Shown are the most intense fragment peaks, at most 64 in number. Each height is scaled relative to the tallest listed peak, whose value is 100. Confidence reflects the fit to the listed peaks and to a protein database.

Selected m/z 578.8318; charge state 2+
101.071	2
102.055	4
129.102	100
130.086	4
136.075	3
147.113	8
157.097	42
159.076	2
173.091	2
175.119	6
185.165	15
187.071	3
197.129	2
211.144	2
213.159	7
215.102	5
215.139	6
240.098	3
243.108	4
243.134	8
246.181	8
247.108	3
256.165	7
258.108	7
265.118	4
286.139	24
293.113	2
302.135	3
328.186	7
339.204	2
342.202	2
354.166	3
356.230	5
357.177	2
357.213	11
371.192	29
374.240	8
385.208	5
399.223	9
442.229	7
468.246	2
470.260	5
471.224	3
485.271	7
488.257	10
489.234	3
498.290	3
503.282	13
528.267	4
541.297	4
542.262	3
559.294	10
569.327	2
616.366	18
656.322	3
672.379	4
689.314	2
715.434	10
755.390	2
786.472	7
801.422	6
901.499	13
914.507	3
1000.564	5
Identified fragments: y1 = 147.113; y2 = 246.181; y3 = 374.240; y4 = 503.282; y5 = 616.366; y6 = 715.434; y7 = 786.472; y8 = 901.499; y9 = 1000.564; b1 = 157.097; b2 = 256.165; b3 = 371.192; b4 = 442.229; b5 = 541.297; y1-NH3 = 130.086; y3-H2O = 356.230; y3-NH3 = 357.213; y4-H2O = 485.271; a1 = 129.102; int. DA-CO = 159.076; int. VI-CO = 185.165; int. DA = 187.071; int. VI = 213.159; int. VD = 215.102; int. IE-CO = 215.139; int. EQ-H2O = 240.098; int. IE = 243.134; int. EQ = 258.108; int. VDA = 286.139; int. VIE = 342.202; int. EQV = 357.177; int. VDAV = 385.208; int. DAVI = 399.223; int. VIEQ = 470.260; immonium Q = 101.071; immonium E = 102.055
Putative IDs:
* (carb)-IVDAVIEQVK | 99%
Chemical formula: C51H89N13O17
Calculated monoisotopic mass: 1155.6499 Da
Bonds covered: 9 of 9

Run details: Source species: Homo sapiens. Conditions of this sample: clinical group: histologically normal; time: adult; material: CD4+ T cells; extract: basic reversed-phase peptide fractionation; method: basic reversed-phase fractionation, LTQ Orbitrap Velos; fraction: 22. Proteins were proteolysed with trypsin. Peptides were fragmented with HCD.